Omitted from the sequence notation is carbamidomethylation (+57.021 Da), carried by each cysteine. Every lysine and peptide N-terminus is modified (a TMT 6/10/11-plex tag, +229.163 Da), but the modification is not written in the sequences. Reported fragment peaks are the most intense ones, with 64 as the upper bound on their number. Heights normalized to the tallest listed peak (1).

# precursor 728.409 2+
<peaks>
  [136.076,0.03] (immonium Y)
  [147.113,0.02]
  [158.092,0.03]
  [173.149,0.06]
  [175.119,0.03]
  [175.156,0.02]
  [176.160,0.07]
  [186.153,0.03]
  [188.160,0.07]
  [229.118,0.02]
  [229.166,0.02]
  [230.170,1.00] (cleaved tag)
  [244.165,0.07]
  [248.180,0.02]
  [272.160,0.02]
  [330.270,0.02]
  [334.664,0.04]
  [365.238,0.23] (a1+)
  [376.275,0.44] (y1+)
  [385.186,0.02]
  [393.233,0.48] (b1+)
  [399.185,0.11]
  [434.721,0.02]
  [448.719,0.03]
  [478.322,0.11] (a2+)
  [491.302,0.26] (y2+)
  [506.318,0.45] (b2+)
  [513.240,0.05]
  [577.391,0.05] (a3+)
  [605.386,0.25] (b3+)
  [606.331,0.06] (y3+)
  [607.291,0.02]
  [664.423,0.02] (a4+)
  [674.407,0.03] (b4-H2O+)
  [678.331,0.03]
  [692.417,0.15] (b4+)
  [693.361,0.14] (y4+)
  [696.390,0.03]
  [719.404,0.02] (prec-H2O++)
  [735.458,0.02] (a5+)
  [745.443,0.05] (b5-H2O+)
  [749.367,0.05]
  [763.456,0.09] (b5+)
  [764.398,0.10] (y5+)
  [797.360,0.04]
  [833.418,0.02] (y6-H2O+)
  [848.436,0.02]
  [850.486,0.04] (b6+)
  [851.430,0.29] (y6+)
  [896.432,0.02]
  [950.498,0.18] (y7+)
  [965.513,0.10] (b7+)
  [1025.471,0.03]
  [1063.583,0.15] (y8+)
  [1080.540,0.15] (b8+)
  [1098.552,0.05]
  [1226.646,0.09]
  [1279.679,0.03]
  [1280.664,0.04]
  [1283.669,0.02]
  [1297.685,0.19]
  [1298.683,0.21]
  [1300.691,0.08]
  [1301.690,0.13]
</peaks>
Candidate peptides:
1. YLVSASDDK 0.99
Modified residues: only the fixed ones
Formula: C59[13C]8H108N12[15N]2O21
Order not fixed by the main ion series: none

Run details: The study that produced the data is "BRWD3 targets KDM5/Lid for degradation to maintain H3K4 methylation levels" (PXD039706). In terms of species, the sample is from Drosophila melanogaster. The sample: material: embryos; time: 18-24 h after egg laying; extract: anti-HA immunoprecipitation; mixed conditions: BRWD3-HA IP and Oregon-R control IP, 3 replicates each. Proteins were digested with trypsin. Peptides were fragmented with HCD and the spectra were recorded on Orbitrap Fusion.